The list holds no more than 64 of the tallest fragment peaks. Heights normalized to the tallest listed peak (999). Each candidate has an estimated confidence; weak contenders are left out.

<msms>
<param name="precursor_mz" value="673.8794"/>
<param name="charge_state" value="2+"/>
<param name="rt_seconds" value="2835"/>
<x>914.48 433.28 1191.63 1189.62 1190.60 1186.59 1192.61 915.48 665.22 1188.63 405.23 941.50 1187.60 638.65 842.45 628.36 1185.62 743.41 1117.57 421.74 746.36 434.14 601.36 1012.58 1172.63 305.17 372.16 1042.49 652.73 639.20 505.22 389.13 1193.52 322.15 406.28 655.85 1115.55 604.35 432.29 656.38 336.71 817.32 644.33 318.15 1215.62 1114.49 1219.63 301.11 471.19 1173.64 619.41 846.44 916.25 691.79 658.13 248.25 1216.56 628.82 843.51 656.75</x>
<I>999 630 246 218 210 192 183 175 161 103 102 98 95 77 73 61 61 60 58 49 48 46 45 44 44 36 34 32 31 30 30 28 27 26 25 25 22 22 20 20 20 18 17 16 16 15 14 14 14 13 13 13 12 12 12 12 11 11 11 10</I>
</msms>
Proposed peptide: [TMTpro]-QPAAAVVAC[Carbamidomethyl]R (confidence 99%)
Modifications: a TMTpro tag on the N-terminus and carbamidomethylation on C9 | Elemental formula: C51[13C]7H100N16[15N]2O16S | Monoisotopic mass: 1345.7461 Da | Explained intensity: 52% | Bonds covered: 7 of 9 | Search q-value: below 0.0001 | From protein: Glycerol-3-phosphate dehydrogenase [NAD(P)+] (gpsA, A0A291QH40) | Location: 156-165 | Measured neutral mass: 1345.744 Da
Fragment annotation: 505.22 (y4), 604.35 (y5), 746.36 (y7), 914.48 (y9), 433.28 (b1), 601.36 (b3), 743.41 (b5), 842.45 (b6), 941.50 (b7), 1012.58 (b8), 1172.63 (b9), 389.13 (y3-NH3), 405.23 (a1), 434.14 (b1 isotope), 843.51 (b6 isotope), 915.48 (y9 isotope), 1173.64 (b9 isotope)

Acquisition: organism=Streptomyces formicae. Protease: trypsin. Acquired on Orbitrap Eclipse with CID. Fragment tolerance: 0.5 m/z.